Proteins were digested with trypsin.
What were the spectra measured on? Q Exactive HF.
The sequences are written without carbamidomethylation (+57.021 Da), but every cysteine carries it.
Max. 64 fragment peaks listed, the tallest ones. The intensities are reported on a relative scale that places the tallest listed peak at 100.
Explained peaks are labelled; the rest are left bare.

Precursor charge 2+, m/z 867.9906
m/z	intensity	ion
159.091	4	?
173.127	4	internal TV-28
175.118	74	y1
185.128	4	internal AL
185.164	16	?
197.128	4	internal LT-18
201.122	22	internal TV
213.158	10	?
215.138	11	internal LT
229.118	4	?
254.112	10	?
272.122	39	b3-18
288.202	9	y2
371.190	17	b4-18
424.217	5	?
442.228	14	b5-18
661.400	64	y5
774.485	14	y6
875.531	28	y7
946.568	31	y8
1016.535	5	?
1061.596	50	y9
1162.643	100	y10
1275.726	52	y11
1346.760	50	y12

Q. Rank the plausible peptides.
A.
1. TSTVALTN(deam)ATLPYLLR	secure